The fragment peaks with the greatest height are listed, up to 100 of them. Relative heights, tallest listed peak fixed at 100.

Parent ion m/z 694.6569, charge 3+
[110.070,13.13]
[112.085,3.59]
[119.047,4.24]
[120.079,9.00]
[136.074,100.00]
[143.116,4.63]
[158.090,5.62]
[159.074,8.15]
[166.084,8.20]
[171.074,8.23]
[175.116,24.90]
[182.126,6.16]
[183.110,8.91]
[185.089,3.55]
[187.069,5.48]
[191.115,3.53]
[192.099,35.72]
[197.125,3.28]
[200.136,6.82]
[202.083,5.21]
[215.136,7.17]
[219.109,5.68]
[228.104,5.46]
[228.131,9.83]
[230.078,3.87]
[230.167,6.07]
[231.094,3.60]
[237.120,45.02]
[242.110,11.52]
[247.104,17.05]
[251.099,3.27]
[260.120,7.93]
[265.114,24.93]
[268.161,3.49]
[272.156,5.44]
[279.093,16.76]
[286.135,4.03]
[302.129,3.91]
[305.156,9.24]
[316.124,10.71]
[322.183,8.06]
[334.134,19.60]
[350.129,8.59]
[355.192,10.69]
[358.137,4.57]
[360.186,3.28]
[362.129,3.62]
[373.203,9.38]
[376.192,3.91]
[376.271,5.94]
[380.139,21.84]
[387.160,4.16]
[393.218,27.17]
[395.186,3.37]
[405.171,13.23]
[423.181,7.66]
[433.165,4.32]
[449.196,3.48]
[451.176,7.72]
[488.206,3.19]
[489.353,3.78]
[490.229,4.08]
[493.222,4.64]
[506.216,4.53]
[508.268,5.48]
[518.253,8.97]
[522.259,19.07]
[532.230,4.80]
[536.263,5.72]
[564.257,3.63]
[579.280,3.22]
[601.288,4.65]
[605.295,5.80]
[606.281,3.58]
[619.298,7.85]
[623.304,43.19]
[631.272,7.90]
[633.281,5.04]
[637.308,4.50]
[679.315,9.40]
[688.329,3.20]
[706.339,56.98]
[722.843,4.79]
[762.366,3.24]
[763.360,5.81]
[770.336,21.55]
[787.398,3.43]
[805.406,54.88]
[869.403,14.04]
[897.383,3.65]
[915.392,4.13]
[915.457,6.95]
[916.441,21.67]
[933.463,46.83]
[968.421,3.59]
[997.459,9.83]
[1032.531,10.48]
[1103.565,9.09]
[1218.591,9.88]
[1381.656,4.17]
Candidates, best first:
1. YTSALTYDAVQVM(+15.99)TEAFR, probability 0.99
Modified residues: oxidation on M13; Chemical formula: C92H140N22O31S; Precursor mass error: -13.8 ppm; Matched intensity: 77%; Bond coverage: 13 of 17; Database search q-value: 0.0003; Protein match: Glutamate receptor 2 (Gria2, P23819); Protein positions: 295-312; Protein's organism: Mus musculus; Precursor neutral mass: 2080.949 Da
Matched peaks: 136.074 Imm-Y | 706.339 y6-CH4SO | 805.406 y7-CH4SO | 933.463 y8-CH4SO | 237.120 a2 | 623.304 y5 | 393.218 y3 | 265.114 b2 | 175.116 y1 | 380.139 internal TYD | 770.336 y6 | 334.134 b3-H2O | 522.259 y4 | 247.104 b2-H2O | 279.093 internal YD | 869.403 y7 | 405.171 b4-H2O | 242.110 internal TSA-H2O | 1032.531 y9-CH4SO | 1218.591 y11-CH4SO | 228.131 internal VQ | 997.459 y8 | 373.203 internal TSAL | 305.156 y2-NH3 | 1103.565 y10-CH4SO | 120.079 Imm-F | 518.253 b5-H2O | 350.129 internal YDA | 159.074 internal SA | 322.183 y2 | 260.120 internal TSA | 619.298 b6-H2O | 451.176 internal TYDA | 423.181 b4 | 215.136 internal LT | 200.136 internal VQ-CO | 605.295 y5-H2O | 536.263 b5 | 219.109 internal AF | 158.090 y1-NH3 | 508.268 a5 | 187.069 internal DA | 272.156 internal SAL | 633.281 y11-NH3^2 | 493.222 internal LTYD | 637.308 b6 | 1381.656 y12-CH4SO | 915.392 b8 | 490.229 y8-H2O^2 | 286.135 internal DAV | 302.129 internal TEA | 376.192 y3-NH3 | 897.383 b8-H2O | 362.129 internal TYD-H2O | 231.094 internal TE | 112.085 Imm-R-NH3 | 968.421 b9-H2O | 606.281 y5-NH3 | 191.115 internal AF-CO | 449.196 internal YDAV | 395.186 a4 | 197.125 internal LT-H2O | 251.099 internal YD-CO

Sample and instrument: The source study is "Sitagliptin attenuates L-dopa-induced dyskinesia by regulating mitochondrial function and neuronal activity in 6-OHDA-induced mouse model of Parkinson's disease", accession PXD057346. Sampled organism(s): Mus musculus. Peptides were produced with trypsin as the protease. Instrument: Orbitrap Exploris 240, HCD.